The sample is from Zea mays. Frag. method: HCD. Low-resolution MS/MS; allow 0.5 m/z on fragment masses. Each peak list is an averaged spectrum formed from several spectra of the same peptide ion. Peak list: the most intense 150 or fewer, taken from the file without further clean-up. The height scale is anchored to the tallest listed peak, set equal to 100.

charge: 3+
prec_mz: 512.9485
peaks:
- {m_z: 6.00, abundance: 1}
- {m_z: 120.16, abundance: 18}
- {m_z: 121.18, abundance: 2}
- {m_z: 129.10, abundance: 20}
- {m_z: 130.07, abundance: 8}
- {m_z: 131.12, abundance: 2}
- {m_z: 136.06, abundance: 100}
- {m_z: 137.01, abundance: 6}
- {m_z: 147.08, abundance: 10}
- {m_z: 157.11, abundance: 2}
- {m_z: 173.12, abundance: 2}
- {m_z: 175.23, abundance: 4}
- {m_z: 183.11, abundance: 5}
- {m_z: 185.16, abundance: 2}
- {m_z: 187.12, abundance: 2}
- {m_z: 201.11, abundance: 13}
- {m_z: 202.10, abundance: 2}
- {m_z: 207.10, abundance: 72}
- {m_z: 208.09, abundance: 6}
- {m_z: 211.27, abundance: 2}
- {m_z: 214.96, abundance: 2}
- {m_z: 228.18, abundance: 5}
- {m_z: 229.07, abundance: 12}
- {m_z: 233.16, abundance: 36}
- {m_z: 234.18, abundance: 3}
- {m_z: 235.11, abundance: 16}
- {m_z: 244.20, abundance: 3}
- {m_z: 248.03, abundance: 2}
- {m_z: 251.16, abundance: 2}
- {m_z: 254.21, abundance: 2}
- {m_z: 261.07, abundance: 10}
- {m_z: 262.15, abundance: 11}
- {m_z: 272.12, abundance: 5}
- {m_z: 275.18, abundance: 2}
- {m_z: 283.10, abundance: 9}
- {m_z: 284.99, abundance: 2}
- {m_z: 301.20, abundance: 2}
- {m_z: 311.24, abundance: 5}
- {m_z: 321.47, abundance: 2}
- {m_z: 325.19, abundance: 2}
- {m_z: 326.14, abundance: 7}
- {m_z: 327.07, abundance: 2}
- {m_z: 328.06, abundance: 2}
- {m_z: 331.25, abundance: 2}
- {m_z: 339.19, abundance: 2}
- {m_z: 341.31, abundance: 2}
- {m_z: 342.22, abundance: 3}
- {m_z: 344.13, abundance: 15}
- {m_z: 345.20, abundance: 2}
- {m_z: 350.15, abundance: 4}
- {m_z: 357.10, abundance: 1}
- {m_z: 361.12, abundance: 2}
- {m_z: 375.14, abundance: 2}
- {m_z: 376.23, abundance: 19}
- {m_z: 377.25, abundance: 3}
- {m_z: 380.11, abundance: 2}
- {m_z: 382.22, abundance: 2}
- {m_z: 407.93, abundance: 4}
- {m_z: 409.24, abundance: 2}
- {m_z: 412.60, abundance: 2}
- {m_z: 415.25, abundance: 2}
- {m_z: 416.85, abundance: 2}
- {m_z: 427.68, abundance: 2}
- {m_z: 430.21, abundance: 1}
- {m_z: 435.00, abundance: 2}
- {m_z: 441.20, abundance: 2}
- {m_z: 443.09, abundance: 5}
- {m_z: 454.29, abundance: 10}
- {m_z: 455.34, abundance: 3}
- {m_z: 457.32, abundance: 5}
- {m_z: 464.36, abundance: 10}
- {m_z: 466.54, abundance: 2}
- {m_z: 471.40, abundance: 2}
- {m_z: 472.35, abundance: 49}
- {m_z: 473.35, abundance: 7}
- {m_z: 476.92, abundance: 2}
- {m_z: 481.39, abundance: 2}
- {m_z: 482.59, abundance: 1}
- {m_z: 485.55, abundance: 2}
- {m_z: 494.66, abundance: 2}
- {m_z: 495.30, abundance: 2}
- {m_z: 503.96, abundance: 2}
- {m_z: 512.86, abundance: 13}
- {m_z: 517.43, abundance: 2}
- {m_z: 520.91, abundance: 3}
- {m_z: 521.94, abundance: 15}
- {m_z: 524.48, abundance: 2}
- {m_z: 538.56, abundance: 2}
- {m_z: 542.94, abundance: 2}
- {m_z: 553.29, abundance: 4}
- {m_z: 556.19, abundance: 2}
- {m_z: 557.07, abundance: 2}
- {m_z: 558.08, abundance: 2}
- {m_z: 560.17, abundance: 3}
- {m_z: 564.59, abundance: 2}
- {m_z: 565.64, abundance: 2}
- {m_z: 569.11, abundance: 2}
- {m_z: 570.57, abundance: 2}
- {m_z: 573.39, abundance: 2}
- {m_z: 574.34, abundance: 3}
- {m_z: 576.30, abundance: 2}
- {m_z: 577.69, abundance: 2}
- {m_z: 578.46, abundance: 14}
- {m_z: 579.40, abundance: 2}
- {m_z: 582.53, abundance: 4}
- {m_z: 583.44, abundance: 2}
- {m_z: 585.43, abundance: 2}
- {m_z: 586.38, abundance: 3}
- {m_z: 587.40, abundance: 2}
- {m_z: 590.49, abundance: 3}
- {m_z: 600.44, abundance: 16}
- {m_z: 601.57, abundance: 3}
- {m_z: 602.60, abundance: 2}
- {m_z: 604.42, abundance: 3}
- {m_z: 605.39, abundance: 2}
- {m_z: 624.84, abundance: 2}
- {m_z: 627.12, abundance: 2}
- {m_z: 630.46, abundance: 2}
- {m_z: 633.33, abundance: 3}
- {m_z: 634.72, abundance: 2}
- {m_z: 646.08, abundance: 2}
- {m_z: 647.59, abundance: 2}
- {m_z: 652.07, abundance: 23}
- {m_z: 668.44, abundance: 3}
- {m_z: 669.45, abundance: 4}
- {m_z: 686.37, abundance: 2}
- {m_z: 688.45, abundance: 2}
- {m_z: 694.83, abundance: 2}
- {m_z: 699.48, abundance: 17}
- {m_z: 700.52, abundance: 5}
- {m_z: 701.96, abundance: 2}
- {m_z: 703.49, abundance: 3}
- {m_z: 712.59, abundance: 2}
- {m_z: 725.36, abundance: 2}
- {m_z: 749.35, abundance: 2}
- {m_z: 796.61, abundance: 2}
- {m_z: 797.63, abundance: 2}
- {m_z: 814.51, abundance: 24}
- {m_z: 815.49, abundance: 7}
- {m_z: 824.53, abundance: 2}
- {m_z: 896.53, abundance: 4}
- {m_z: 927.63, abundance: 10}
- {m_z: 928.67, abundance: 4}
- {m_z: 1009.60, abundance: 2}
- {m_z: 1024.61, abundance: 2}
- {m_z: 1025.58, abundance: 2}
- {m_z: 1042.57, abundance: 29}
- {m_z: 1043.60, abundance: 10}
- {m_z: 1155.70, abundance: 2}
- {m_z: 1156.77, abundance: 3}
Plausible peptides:
- AYFLDLDVKPLDK | 99%
Modifications: none
Formula: C73H113N15O21
Theoretical neutral mass: 1535.8235 Da
Stretches of unproven order: A1-Y2, P10-L11
Peaks accounted for:
m/z 120.16: immonium F
m/z 129.10: y1-H2O
m/z 136.06: immonium Y
m/z 147.08: y1
m/z 207.10: a2
m/z 235.11: b2
m/z 244.20: y2-H2O
m/z 262.15: y2
m/z 382.22: b3
m/z 407.93: y7^2
m/z 454.29: y4-H2O
m/z 455.34: y4-H2O+i
m/z 464.36: y8^2
m/z 472.35: y4
m/z 473.35: y4+i
m/z 495.30: b4
m/z 521.94: y9^2
m/z 578.46: y10^2
m/z 600.44: y5
m/z 601.57: y5+i
m/z 652.07: y11^2
m/z 699.48: y6
m/z 700.52: y6+i
m/z 814.51: y7
m/z 815.49: y7+i
m/z 927.63: y8
m/z 928.67: y8+i
m/z 1042.57: y9
m/z 1043.60: y9+i
m/z 1155.70: y10